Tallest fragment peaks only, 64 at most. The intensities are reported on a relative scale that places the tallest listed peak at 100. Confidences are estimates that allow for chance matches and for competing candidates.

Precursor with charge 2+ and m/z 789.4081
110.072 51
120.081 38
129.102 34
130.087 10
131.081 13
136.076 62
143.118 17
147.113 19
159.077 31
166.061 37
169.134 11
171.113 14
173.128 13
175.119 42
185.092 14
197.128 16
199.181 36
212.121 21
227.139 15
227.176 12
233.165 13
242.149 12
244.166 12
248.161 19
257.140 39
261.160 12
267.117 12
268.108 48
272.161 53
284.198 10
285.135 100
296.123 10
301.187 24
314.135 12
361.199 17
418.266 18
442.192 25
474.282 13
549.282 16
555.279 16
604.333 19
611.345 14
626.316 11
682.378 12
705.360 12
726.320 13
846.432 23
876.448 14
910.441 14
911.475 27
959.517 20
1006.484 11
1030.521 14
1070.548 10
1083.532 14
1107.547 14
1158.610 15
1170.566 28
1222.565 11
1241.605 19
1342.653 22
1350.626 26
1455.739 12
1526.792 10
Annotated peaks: 147.113 -> y1 +K; 248.161 -> y2 +T; 418.266 -> y4 +GI; 604.333 -> y6 +GE; 846.432 -> y8 +NQ; 959.517 -> y9 +L; 1158.610 -> y11 +AQ; 159.077 -> b2 +SA; 272.161 -> b3 +L; 129.102 -> y1-H2O; 130.087 -> y1-NH3; 1070.548 -> y10-NH3; 131.081 -> a2; 244.166 -> a3; 120.081 -> immonium F
Interpretation: SALFAQLNQGEGITK at M+1
Estimated probability: 85%
Lower-ranked matches: n/a
Modifications: none; Calculated monoisotopic mass: 1575.8257 Da; Matched intensity: 24%; Source protein: Adenylyl cyclase-associated protein (CAP2, A0ABI7YY55); Protein positions: 377-391; Species: Felis catus; Measured neutral mass: 1576.802 Da (M+1 peak); Stretches of unproven order: S1-A2, A5-Q6, N8-Q9, G10-E11, G12-I13

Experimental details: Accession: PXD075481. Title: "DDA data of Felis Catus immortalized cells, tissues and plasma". Biological source: Felis catus. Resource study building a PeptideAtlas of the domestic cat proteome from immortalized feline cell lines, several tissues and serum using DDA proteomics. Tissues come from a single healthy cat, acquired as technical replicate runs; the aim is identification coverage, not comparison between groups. Recorded for this sample: material: brain tissue; health: healthy. Proteolytic enzyme: trypsin. The mass spectrometer used was Q Exactive HF, with HCD as the fragmentation method.